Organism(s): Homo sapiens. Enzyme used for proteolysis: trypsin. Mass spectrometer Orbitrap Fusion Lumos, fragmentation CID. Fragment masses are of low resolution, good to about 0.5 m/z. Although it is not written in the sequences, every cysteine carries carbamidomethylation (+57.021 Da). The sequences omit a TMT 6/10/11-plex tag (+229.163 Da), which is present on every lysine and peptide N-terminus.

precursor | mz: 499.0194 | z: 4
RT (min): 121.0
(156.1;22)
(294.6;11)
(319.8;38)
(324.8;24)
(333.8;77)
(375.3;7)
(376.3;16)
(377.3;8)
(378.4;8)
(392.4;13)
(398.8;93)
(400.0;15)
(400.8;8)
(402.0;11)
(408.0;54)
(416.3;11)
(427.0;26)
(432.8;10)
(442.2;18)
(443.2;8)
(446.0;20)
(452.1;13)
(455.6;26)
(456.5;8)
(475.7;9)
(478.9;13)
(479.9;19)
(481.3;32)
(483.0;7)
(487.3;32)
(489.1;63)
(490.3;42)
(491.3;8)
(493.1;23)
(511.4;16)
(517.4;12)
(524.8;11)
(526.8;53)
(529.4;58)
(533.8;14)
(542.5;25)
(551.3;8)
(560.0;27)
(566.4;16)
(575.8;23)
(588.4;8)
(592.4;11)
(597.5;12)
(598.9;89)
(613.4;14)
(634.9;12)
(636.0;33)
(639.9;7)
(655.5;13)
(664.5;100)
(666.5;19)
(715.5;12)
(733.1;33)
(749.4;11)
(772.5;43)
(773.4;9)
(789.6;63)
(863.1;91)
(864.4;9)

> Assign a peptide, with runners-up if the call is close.
VISHMLSSHGGEIFLH
Certainty: secure

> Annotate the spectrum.
y(1) 156.1, b(4)++ 333.8, b(9)+++ 408.0, y(3) 416.3, b(2) 442.2, y(13)+++ or b(12)+++ 489.1, b(3)-H2O or y(4)-H2O 511.4, b(13)+++ 526.8, y(4) or b(3) 529.4, y(10)++ 542.5, y(11)++ 598.9, b(10)++ 639.9, y(12)++ 664.5, b(4) 666.5, y(6) 715.5, y(13)++ or b(12)++ 733.1, y(7) 772.5, y(7) M+1 773.4, b(13)++ 789.6, b(14)++ 863.1

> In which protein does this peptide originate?
Integrator complex subunit 13 (INTS13, Q9NVM9), residues 372 to 387.

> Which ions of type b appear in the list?
b2, b4, b9, b10, b13 and b14.

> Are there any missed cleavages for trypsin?
None present.

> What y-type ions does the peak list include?
y1, y3, y6, y7, y10, y11 and y12.